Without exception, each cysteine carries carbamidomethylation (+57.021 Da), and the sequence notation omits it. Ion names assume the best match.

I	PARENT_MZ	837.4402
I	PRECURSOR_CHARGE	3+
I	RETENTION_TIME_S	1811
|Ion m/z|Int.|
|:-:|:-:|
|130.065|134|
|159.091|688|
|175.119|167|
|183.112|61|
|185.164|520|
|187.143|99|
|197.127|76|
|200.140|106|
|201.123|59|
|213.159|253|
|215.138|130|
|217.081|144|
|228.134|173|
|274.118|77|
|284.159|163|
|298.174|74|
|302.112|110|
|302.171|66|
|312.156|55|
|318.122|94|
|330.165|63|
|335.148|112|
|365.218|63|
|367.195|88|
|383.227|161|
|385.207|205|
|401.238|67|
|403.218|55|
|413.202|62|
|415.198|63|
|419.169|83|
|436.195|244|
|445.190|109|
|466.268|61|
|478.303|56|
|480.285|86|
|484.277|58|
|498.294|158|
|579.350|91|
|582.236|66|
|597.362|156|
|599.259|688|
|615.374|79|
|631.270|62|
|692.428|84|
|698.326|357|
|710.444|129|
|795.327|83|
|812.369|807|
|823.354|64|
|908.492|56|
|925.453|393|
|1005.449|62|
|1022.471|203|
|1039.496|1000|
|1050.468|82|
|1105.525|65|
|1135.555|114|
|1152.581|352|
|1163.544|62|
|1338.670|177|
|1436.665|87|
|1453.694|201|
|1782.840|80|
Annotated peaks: 1039.496 [y8], 812.369 [y6], 599.259 [y4], 159.091 [imm W], 185.164 [a2], 925.453 [y7], 698.326 [y5], 1152.581 [y9], 213.159 [b2], 436.195 [y3], 1022.471 [y8-NH3], 1453.694 [y11], 1338.670 [y10], 228.134 [internal-LN], 175.119 [y1], 284.159 [internal-IST-H2O], 383.227 [b4-H2O], 597.362 [b6-H2O], 217.081 [internal-SE], 215.138 [internal-TL], 710.444 [b7-H2O], 1135.555 [y9-NH3], 335.148 [y2], 302.112 [internal-DW], 445.190 [internal-SEID], 200.140 [internal-LN-CO], 187.143 [internal-TL-CO], 318.122 [y2-NH3], 1436.665 [y11-NH3], 419.169 [y3-NH3], 1782.840 [y14], 615.374 [b6], 274.118 [internal-DW-CO], 197.127 [internal-TL-H2O], 401.238 [b4], 582.236 [y4-NH3], 302.171 [internal-IST], 415.198 [internal-IDW], 330.165 [internal-ISE], 183.112 [internal-IS-H2O], 201.123 [internal-IS], 403.218 [internal-STLT], 312.156 [internal-ISE-H2O]
Candidate sequences:
* VISTLTISEIDWLNLNVYTCR, probability 0.99
Mass error: +4.0 ppm
Matched intensity: 84%
Cleavages seen: 15 of 20
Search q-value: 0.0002
Order taken from the database: V1-I2, S3-T4, L5-T6, S8-I10

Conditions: Digestion enzyme: trypsin. Instrument = Orbitrap Fusion Lumos; fragmentation = HCD.